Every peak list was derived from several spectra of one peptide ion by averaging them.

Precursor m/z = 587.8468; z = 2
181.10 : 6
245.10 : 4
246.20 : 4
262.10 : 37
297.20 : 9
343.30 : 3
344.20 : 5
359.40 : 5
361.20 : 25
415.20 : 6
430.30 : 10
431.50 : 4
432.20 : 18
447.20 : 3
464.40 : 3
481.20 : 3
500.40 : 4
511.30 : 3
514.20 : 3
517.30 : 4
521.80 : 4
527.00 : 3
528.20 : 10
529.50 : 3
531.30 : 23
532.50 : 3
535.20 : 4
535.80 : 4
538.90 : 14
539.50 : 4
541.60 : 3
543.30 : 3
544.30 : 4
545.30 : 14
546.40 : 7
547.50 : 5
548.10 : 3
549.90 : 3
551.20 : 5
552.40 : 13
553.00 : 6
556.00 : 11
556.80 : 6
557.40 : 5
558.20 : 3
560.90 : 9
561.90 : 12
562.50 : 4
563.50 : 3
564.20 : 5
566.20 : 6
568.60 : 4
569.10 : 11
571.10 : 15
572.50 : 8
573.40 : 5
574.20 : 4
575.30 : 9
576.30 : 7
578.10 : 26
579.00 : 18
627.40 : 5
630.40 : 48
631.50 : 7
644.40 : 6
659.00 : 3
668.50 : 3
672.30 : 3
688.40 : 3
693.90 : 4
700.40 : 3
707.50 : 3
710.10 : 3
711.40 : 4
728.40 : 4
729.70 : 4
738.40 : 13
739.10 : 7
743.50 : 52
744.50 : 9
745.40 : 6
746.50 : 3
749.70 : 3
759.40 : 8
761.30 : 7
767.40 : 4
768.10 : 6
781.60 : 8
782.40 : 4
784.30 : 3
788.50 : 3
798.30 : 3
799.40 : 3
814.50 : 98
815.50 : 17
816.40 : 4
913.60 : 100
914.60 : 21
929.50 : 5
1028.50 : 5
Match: NM[Oxidation]VAIVTAIVK
How sure: high
Runners-up: nothing close
PTMs: oxidation on M2
Theoretical neutral mass: 1173.6791 Da
Intensity explained: 56%
From protein: Long-chain-fatty-acid--CoA ligase 1 (lcf1, O60135)
Residues: 263-273
Species: Schizosaccharomyces pombe
Peaks accounted for: 245.10 = b2-NH3, 246.20 = y2, 262.10 = b2, 344.20 = b3-NH3, 359.40 = y3, 361.20 = b3, 415.20 = b4-NH3, 430.30 = y4, 432.20 = b4, 528.20 = b5-NH3, 531.30 = y5, 545.30 = b5, 627.40 = b6-NH3, 630.40 = y6, 631.50 = y6 13C, 644.40 = b6, 728.40 = b7-NH3, 743.50 = y7, 744.50 = y7 13C, 814.50 = y8, 815.50 = y8 13C, 913.60 = y9, 914.60 = y9 13C, 929.50 = b9, 1028.50 = b10

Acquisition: Material from Schizosaccharomyces pombe was analysed. Precursor fragmentation: CID. Low-resolution MS/MS; allow 0.5 m/z on fragment masses.